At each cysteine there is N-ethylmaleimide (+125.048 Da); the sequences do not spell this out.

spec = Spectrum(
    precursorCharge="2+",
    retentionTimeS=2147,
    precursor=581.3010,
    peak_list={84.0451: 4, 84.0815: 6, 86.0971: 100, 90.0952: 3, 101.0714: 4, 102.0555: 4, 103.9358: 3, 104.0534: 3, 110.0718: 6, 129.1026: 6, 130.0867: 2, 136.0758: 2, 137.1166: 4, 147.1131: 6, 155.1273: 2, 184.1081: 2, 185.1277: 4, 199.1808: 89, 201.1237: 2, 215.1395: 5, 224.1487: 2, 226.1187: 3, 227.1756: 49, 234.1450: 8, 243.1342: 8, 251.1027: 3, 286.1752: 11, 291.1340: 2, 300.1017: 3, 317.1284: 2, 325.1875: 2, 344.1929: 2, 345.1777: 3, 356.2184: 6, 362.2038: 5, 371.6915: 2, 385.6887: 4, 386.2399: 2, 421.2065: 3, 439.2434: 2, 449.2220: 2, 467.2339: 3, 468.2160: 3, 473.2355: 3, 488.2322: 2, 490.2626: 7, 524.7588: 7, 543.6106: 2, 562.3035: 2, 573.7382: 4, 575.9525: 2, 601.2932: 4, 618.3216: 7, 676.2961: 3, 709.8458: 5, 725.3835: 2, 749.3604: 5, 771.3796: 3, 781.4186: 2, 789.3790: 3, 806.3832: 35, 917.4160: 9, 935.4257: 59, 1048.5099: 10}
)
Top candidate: ILQ(deam)GMQQQSK
P(correct): 99%
PTMs: deamidation on Q3; Elemental formula: C48H84N14O17S; Monoisotopic mass: 1160.5860 Da; Backbone bonds with an ion: 9 of 9; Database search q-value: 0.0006
Peak annotations: [(84.0451, "Imm-Q-17"), (84.0815, "Imm-K-17"), (86.0971, "Imm-L/I"), (101.0714, "Imm-Q"), (104.0534, "Imm-M"), (129.1026, "y1-18"), (130.0867, "y1-17"), (147.1131, "y1"), (199.1808, "a2"), (215.1395, "internal LQ(deam)-28"), (227.1756, "b2"), (234.1450, "y2"), (243.1342, "internal LQ(deam)"), (317.1284, "internal GMQ"), (344.1929, "y3-18"), (345.1777, "y3-17"), (356.2184, "b3"), (362.2038, "y3"), (468.2160, "y8^2+"), (473.2355, "y4-17"), (490.2626, "y4"), (524.7588, "y9^2+"), (601.2932, "y5-17"), (618.3216, "y5"), (749.3604, "y6"), (806.3832, "y7"), (917.4160, "y8-18"), (935.4257, "y8"), (1048.5099, "y9")]

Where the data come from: Sample origin: Drosophila melanogaster. The sample: strain: S2R+; material: cells; silac mix: Hakai knockdown (heavy) vs lacZ control knockdown (light), forward. The proteins were cleaved with trypsin. Fragmentation was carried out by HCD, with Q Exactive Plus as the instrument.